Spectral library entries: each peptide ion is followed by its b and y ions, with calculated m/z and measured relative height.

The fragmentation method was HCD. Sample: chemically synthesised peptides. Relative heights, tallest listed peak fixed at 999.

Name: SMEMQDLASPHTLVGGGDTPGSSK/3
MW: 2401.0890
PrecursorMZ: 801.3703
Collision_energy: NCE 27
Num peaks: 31
147.1128 54 y1
219.0798 783 b2
234.1448 67 y2
348.1224 999 b3
378.1983 27 y4
475.2511 419 y5
479.1629 189 b4
576.2988 270 y6
607.2214 81 b5
656.8282 500 y14 2+
691.3257 27 y7
705.3546 797 y15 2+
722.2484 108 b6
748.3472 95 y8
748.8706 756 y16 2+
784.3892 770 y17 2+
805.3687 175 y9
840.9312 554 y18 2+
862.3901 756 y10
898.4447 959 y19 2+
906.3696 108 b8
961.4585 405 y11
962.4739 837 y20 2+
1027.9943 716 y21 2+
1074.5426 175 y12
1084.9830 95 b22 2+
1092.5155 702 y22 2+
1175.5902 149 y13
1312.6492 54 y14
1409.7019 175 y15
1496.7340 40 y16

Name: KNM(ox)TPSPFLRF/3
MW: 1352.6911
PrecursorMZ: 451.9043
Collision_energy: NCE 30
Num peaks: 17
166.0863 100 y1
195.5939 20 b3 2+
218.1394 10 y3 2+
243.1452 10 b2
246.1178 30 b4 2+
294.6441 20 b5 2+
322.1874 40 y2
338.1602 40 b6 2+
340.2000 450 y5 2+
390.1806 40 b3
435.2714 290 y3
491.2282 400 b4
582.3398 460 y4
675.3130 140 b6
679.3926 999 y5
766.4246 100 y6
863.4774 40 y7

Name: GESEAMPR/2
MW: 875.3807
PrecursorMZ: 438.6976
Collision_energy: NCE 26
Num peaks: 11
175.1190 90 y1
187.0713 350 b2
272.1717 290 y2
274.1034 70 b3
345.6656 80 y6 2+
403.1460 10 b4
403.2122 230 y3
410.1869 20 y7 2+
474.2493 769 y4
603.2919 250 y5
690.3239 999 y6

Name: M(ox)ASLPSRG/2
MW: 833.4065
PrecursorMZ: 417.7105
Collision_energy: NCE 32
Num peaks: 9
208.6162 90 y4 2+
219.0798 330 b2
232.1404 30 y2
306.1118 70 b3
319.1725 70 y3
416.2252 999 y4
529.3093 360 y5
616.3413 679 y6
687.3784 220 y7

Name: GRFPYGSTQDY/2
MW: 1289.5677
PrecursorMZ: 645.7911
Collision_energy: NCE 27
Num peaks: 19
182.0812 879 y1
214.1299 170 b2
297.1081 639 y2
361.1983 250 b3
383.1876 50 b7 2+
425.1667 130 y3
433.7114 60 b8 2+
497.7407 140 b9 2+
526.2144 60 y4
555.2542 290 b10 2+
617.2804 110 y10 2+
621.3143 559 b5
678.3358 480 b6
765.3679 569 b7
866.4155 529 b8
930.3840 140 y8
994.4741 999 b9
1077.4524 80 y9
1109.5011 649 b10

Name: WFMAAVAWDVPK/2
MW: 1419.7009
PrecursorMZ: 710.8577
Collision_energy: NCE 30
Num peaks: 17
147.1128 90 y1
244.1656 879 y2
334.1550 749 b2
343.2340 200 y3
458.2609 130 y4
465.1955 190 b3
536.2326 30 b4
607.2697 50 b5
644.3402 240 y5
706.3381 60 b6
715.3774 400 y6
777.3752 20 b7
814.4457 350 y7
885.4828 430 y8
956.5200 579 y9
1087.5604 999 y10
1234.6289 220 y11

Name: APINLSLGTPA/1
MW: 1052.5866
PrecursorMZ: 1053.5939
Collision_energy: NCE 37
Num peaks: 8
169.0972 605 b2
187.1077 579 y2
282.1812 394 b3
288.1554 53 y3
396.2242 999 b4
509.3082 526 b5
596.3402 210 b6
766.4457 79 b8

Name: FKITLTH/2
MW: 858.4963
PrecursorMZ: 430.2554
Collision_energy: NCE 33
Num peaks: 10
156.0768 999 y1
257.1244 490 y2
276.1707 160 b2
356.7213 110 y6 2+
370.2085 130 y3
389.2547 80 b3
471.2562 310 y4
490.3024 10 b4
584.3402 420 y5
712.4352 50 y6

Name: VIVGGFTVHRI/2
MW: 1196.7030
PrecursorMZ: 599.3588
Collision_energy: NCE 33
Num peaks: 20
132.1019 20 y1
213.1598 979 b2
288.2030 100 y2
312.2282 50 b3
313.1927 40 y5 2+
369.2496 20 b4
386.7269 30 y6 2+
415.2376 90 y7 2+
425.2619 190 y3
426.2711 30 b5
443.7483 280 y8 2+
493.2825 440 y9 2+
524.3303 120 y4
549.8246 70 y10 2+
625.3780 220 y5
772.4464 90 y6
829.4679 190 y7
886.4894 899 y8
985.5578 999 y9
1098.6418 30 y10

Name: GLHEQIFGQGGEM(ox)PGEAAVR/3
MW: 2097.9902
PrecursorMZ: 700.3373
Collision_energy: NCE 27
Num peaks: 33
175.1190 40 y1
274.1874 20 y2
308.1717 30 b3
345.2245 50 y3
350.1928 270 y7 2+
416.2616 80 y4
423.7105 140 y8 2+
437.2143 30 b4
488.2318 10 y9 2+
505.7563 20 b9 2+
534.2671 30 b10 2+
545.2533 20 y11 2+
545.3042 20 y5
562.7778 30 b11 2+
565.2729 80 b5
602.3256 90 y6
609.2826 20 y12 2+
627.2991 90 b12 2+
637.7933 20 y13 2+
678.3569 170 b6
699.3784 999 y7
711.3275 30 y14 2+
825.4254 130 b7
846.4138 130 y8
882.4468 50 b8
975.4564 30 y9
1010.5054 120 b9
1032.4779 40 y10
1067.5269 50 b10
1089.4994 70 y11
1124.5483 30 b11
1253.5909 80 b12
1400.6263 50 b13

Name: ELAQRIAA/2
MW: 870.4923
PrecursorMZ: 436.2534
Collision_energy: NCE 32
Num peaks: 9
161.0921 100 y2
243.1339 70 b2
315.1901 10 y6 2+
430.2773 170 y4
558.3358 340 y5
598.3307 50 b5
629.3729 999 y6
711.4148 20 b6
742.4570 50 y7

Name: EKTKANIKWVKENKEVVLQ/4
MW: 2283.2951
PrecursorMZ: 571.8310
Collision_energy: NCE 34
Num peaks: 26
147.0764 999 y1
258.1448 50 b2
260.1605 240 y2
359.1925 40 b3
457.2769 40 b8 2+
487.2875 20 b4
550.3166 40 b9 2+
558.3246 20 b5
566.6614 20 b14 3+
599.8508 30 b10 2+
600.0122 20 y15 3+
609.6756 50 b15 3+
642.7106 80 y16 3+
672.3675 30 b6
675.7213 40 b17 3+
676.3931 20 y17 3+
713.4159 20 b18 3+
750.4327 30 y12 2+
785.4516 100 b7
849.4885 20 b14 2+
899.5147 20 y15 2+
913.5466 40 b8
914.0098 30 b15 2+
963.5440 30 b16 2+
1013.0782 10 b17 2+
1198.6942 10 b10

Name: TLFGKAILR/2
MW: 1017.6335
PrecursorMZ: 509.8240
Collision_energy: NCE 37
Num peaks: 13
175.1190 140 y1
215.1390 260 b2
288.2030 40 y2
300.7132 50 y5 2+
329.2239 90 y6 2+
401.2871 80 y3
402.7581 340 y7 2+
459.3002 60 y8 2+
472.3242 330 y4
600.4191 120 y5
657.4406 709 y6
804.5090 999 y7
917.5931 30 y8

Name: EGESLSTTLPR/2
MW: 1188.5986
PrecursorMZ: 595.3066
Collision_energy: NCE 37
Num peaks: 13
175.1190 60 y1
187.0713 110 b2
272.1717 270 y2
316.1139 40 b3
385.2558 80 y3
403.1460 20 b4
486.3035 150 y4
587.3511 270 y5
674.3832 999 y6
787.4672 240 y7
874.4993 310 y8
1003.5419 40 y9
1060.5634 30 y10